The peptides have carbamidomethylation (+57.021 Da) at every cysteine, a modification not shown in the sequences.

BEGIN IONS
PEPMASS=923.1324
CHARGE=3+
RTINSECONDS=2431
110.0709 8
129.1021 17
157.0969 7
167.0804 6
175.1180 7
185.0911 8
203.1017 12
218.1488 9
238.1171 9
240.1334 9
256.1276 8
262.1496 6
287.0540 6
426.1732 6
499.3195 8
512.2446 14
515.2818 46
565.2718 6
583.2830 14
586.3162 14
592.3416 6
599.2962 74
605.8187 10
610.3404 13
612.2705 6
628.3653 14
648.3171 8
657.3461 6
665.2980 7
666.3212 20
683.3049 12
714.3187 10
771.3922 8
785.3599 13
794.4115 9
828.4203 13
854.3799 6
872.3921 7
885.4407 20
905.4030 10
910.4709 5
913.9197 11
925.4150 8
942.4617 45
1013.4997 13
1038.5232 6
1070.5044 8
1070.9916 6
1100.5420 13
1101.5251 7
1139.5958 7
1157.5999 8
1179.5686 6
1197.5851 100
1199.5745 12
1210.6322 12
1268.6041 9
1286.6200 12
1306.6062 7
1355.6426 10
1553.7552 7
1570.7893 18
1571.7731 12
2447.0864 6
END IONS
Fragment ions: y2 +AK = 218.15 | y5 +PAE = 515.28 | y6 +A = 586.32 | y7 +A = 657.35 | y9 +GG = 771.39 | y10 +G = 828.42 | y11 +G = 885.44 | y12 +G = 942.46 | y13 +A = 1013.50 | y14 +S = 1100.54 | y15 +P = 1197.59 | y15++ = 599.30 | y16 +A = 1268.60 | y17 +S = 1355.64 | y27++ = 1070.50 | b6 = 628.37 | b13 = 1139.60 | b14 +A = 1210.63 | b14++ = 605.82 | b18 = 1570.79 | y1-H2O = 129.10 | y15-H2O = 1179.57 | b2-H2O = 240.13 | b18-NH3 = 1553.76 | int GV = 157.10 | int PS-H2O = 167.08 | int PS = 185.09 | int SAP-H2O = 238.12 | int SAP = 256.13
Sequence: EKLASVPSGGGGVAMASAPSAGGGGGAAPAEAK [firm]
Modified residues: none | Molecular formula: C115H191N35O42S | Species: Brassica napus | Measured neutral mass: 2766.375 Da

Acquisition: Sample details: organism: Brassica napus; material: rapeseed protein isolate; extract: alkaline extraction, acid precipitation, soluble at pH 7.2, ultrafiltration 3 kDa. Enzymatic digestion was performed using trypsin. Acquisition details: instrument Orbitrap Exploris 480, fragmentation HCD.